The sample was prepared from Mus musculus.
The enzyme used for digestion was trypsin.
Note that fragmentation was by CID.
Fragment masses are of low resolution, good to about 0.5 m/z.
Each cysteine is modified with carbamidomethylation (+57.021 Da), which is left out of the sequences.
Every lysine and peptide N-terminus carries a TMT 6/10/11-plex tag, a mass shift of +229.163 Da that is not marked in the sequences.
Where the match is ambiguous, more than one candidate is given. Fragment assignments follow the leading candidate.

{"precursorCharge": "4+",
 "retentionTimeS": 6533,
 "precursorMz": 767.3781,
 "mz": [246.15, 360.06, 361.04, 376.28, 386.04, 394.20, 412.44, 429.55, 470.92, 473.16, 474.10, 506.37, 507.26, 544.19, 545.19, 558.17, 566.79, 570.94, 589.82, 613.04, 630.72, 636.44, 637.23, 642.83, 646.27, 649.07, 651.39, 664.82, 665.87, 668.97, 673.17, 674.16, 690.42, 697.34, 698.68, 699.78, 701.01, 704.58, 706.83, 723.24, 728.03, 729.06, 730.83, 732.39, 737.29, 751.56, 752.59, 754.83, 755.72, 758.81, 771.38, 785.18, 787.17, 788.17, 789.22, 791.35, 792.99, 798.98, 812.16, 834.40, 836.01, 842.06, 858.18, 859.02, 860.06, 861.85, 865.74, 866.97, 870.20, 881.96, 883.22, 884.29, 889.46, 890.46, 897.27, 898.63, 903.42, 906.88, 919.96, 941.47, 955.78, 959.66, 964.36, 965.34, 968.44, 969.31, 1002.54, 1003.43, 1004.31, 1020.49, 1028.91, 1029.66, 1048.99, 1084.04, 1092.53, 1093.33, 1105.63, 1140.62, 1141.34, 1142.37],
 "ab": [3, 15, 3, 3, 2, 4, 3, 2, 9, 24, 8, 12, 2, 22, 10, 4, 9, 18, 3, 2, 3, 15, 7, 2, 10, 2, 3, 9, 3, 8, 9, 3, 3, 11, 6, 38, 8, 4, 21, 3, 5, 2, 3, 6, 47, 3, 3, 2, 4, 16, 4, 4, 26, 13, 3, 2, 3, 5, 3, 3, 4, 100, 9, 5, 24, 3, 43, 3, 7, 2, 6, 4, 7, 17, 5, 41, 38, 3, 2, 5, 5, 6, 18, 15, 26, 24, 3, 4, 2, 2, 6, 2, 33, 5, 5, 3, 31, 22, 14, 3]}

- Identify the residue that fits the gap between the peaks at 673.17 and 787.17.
  The residue mass of asparagine (N) is 114.04, which matches the gap of 114.00.

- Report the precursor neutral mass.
  With 1.00728 as the proton mass, (m/z − 1.00728) × 4 = 3065.483 Da.

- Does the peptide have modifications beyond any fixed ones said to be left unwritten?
  No modifications to list.

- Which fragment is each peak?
  246.15 is y2, 360.06 is y3, 473.16 is y4, 544.19 is y5, 673.17 is y6, 787.17 is y7, 834.40 is y15++, 898.63 is y17++, 964.36 is y18++, 1092.53 is y21++, 697.34 is b4, 506.37 is b7++, 570.94 is b8++, 664.82 is b10++, 968.44 is b16++, 890.46 is b14++ or y24+++, 1140.62 is b19++ or b8, 361.04 is y3 iso1, 474.10 is y4 iso1, 545.19 is y5 iso1, 674.16 is y6 iso1, 788.17 is y7 iso1

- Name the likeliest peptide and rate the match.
  PAWLWGAEMGANEHGVCIANEAINAR
Match confidence: 99%

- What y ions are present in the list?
  y2, y3, y4, y5, y6, y7, y15, y17, y18 and y21.